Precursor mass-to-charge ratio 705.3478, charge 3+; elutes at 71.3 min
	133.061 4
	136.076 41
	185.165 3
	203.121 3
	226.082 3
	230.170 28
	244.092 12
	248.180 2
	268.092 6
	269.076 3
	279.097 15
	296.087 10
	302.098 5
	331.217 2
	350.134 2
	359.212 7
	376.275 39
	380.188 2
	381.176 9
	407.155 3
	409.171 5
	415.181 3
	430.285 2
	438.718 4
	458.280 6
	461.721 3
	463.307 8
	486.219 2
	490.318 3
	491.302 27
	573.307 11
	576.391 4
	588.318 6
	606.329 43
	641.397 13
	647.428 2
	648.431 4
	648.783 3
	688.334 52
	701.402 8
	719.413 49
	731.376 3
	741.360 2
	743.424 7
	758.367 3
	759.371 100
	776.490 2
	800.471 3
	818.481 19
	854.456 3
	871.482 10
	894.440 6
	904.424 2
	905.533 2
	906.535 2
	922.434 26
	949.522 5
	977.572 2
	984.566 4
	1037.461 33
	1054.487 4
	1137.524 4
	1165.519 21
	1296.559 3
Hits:
1. (tmt)-EVDDAYDQMVIDDK(tmt) (99%)
PTMs: a TMT 6/10/11-plex tag on the N-terminus and a TMT 6/10/11-plex tag on K14; Elemental formula: C85[13C]8H146N18[15N]2O33S; Calculated mass: 2113.0291 Da; Precursor error: -3.6 ppm; Share of listed intensity explained: 81%; Backbone bonds with an ion: 13 of 13; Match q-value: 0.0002; Residues the ladder does not order: none
What each peak is:
136.076  immonium Y
230.170  cleaved tag
244.092  int. DQ
279.097  int. YD
302.098  int. DDA
331.217  a1
350.134  int. DAY
359.212  b1
376.275  y1
407.155  int. YDQ
430.285  a2
458.280  b2
491.302  y2
573.307  b3
588.318  y3-H2O
606.329  y3
688.334  b4
701.402  y4-H2O
719.413  y4
731.376  a5
741.360  b5-H2O
759.371  b5
800.471  y5-H2O
818.481  y5
894.440  a6
904.424  b6-H2O
922.434  b6
949.522  y6
1037.461  b7
1137.524  a8
1165.519  b8
1296.559  b9

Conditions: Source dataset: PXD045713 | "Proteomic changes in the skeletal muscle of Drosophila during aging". In terms of species, the sample is from Drosophila melanogaster. Sample details: run type: fraction series; strain: w1118; material: thorax (skeletal muscle), male; mixed conditions: age 1 week and 8 weeks; fraction: 1. Proteins were cut into peptides with trypsin. The measurements used Orbitrap Fusion as the mass spectrometer and HCD for fragmentation.